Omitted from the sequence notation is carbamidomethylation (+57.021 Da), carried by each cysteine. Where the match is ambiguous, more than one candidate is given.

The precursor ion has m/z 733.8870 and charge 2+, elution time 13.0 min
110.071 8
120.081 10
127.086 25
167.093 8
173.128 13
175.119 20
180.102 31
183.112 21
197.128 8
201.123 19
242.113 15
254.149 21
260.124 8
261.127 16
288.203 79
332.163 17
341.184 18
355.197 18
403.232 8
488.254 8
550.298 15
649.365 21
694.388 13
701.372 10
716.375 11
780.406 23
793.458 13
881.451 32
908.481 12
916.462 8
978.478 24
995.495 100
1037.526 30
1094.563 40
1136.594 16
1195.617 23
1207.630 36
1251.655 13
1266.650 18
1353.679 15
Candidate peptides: {"ISATVNTMVFDIR": "firm"}
PTMs: none | Molecular formula: C64H107N17O20S | Monoisotopic mass: 1465.7599 Da | Precursor error: -0.3 ppm | Cleavages seen: 12 of 12 | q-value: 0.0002 | Precursor neutral mass: 1465.759 Da
Explained peaks: 995.495 [y8+] | 288.203 [y2+] | 1094.563 [y9+] | 881.451 [y7+] | 978.478 [y8-NH3+] | 780.406 [y6+] | 1195.617 [y10+] | 183.112 [b2-H2O+] | 649.365 [y5+] | 254.149 [b3-H2O+] | 175.119 [y1+] | 201.123 [b2+] | 1266.650 [y11+] | 355.197 [b4-H2O+] | 332.163 [int. TMV] | 1353.679 [y12+] | 242.113 [int. SAT-H2O] | 550.298 [y4+] | 173.128 [a2+] | 120.081 [F immonium] | 260.124 [int. SAT] | 403.232 [y3+]

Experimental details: Experimental condition: material: cells. Digestion protease: trypsin. Measurements were performed with Orbitrap Fusion Lumos as the instrument.